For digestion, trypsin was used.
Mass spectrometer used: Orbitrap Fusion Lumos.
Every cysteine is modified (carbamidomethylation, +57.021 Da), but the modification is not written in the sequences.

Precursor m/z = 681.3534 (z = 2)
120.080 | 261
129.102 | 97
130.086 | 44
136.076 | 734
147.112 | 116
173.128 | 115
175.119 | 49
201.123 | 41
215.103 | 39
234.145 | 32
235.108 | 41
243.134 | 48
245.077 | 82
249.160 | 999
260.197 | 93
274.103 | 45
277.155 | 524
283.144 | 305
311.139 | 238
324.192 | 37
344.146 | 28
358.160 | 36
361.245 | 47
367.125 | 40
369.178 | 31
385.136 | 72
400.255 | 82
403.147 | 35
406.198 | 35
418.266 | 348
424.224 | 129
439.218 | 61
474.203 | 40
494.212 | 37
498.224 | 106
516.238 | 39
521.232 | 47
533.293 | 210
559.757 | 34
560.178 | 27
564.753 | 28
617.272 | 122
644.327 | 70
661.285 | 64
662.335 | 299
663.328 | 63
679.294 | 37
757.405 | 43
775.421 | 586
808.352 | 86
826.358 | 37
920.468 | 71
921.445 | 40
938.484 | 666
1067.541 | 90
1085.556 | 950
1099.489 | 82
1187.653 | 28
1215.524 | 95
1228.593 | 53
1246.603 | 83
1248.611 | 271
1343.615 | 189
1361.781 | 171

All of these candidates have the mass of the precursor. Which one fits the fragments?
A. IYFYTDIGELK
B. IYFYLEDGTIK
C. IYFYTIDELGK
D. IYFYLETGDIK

IYFYLEDGTIK, candidate B.

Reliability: 99%
Peak labels:
mz,ion
120.080,Imm-F
129.102,y1-H2O
130.086,y1-NH3
136.076,Imm-Y
147.112,y1
243.134,int. LE
245.077,int. ED
249.160,a2
260.197,y2
274.103,int. DGT
277.155,b2
283.144,int. YF-CO
311.139,int. YF
358.160,int. LED
361.245,y3
400.255,y4-H2O
403.147,int. EDGT
406.198,int. YLE
418.266,y4
424.224,b3
474.203,int. YFY
533.293,y5
644.327,y6-H2O
662.335,y6
757.405,y7-H2O
775.421,y7
920.468,y8-H2O
938.484,y8
1067.541,y9-H2O
1085.556,y9
1248.611,y10